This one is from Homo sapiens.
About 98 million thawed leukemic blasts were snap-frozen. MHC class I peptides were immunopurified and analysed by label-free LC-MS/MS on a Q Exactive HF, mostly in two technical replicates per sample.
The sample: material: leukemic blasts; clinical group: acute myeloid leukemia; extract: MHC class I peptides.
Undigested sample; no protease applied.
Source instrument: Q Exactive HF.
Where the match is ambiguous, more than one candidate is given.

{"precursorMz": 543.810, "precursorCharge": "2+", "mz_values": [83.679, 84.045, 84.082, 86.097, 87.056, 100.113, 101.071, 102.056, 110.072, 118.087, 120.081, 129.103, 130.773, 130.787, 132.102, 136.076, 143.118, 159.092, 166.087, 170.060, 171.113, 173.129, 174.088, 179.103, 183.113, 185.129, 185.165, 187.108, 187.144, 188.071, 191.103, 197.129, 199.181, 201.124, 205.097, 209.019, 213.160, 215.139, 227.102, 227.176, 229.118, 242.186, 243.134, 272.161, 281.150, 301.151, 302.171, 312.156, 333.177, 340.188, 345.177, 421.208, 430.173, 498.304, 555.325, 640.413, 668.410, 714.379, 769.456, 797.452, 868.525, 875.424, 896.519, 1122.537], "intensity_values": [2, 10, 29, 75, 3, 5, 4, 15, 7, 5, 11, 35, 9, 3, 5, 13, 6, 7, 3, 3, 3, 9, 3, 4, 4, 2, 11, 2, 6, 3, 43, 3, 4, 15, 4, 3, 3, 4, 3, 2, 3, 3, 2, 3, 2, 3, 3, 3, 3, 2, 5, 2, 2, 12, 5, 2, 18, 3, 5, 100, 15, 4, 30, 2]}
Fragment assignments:
- y2, 191.103
- b4, 498.304
- b5, 555.325
- b6, 668.410
- b7, 797.452
- b8, 896.519
- y3-H2O, 272.161
- a6, 640.413
- a7, 769.456
- a8, 868.525
- GL-CO internal, 143.118
- GL internal, 171.113
- VT-CO internal, 173.129
- VT-H2O internal, 183.113
- LL-CO internal, 199.181
- VT internal, 201.124
- LE-CO internal, 215.139
- LL internal, 227.176
- LD internal, 229.118
- LE internal, 243.134
- immonium E-H2O, 84.045
- immonium L/I, 86.097
- immonium E, 102.056
Match: RLLDGLEVTA
How sure: very high, 98%
Matched intensity: 63% | Precursor neutral mass: 1085.605 Da | Order not fixed by the main ion series: R1-D4, T9-A10